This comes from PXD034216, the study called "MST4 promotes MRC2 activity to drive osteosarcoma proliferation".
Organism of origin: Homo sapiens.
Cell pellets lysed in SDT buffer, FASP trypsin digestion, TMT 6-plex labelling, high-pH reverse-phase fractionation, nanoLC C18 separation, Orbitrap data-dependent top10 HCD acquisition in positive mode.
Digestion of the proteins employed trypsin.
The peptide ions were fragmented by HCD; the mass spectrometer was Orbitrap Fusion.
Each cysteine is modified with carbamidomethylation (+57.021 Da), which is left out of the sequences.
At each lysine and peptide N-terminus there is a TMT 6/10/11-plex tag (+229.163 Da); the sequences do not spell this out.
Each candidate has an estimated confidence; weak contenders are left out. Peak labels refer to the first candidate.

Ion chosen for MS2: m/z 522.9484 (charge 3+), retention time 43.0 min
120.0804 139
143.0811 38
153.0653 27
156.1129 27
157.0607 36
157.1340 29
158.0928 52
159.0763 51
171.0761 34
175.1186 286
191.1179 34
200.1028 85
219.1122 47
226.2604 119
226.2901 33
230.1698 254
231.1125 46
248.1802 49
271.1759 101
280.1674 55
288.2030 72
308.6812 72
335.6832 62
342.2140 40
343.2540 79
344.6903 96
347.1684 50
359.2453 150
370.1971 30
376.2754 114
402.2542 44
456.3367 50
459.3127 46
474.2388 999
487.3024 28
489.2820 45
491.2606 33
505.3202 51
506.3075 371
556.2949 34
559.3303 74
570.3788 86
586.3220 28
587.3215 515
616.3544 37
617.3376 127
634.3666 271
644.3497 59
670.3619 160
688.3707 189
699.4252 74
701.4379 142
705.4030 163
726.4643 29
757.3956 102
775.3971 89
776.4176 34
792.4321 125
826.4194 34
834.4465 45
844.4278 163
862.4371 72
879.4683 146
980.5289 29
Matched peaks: 175.1186: y1 +R, 288.2030: y2 +L, 506.3075: y4 +FA, 634.3666: y5 +Q, 705.4030: y6 +A, 792.4321: y7 +S, 879.4683: y8 +S, 474.2388: b2 +ED, 587.3215: b3 +I, 688.3707: b4 +T, 775.3971: b5 +S, 862.4371: b6 +S, 158.0928: y1-17, 271.1759: y2-17, 342.2140: y3-17, 489.2820: y4-17, 617.3376: y5-17, 344.6903: y6-17^2+, 670.3619: b4-18, 757.3956: b5-18, 844.4278: b6-18, 559.3303: a3, 159.0763: int. SA, 191.1179: int. FA-28, 200.1028: int. AQ, 219.1122: int. FA, 347.1684: int. AQF, 120.0804: imm(F), 230.1698: tag ion
Top hit: EDITSSAQFALR
Confidence: 0.99
PTMs: only the fixed ones; Formula: C65[13C]4H112N17[15N]O23; Precursor error: -1.2 ppm; From protein: Zinc finger RNA-binding protein (ZFR, Q96KR1); Location: 1008-1019; Species: Homo sapiens; Measured neutral mass: 1565.823 Da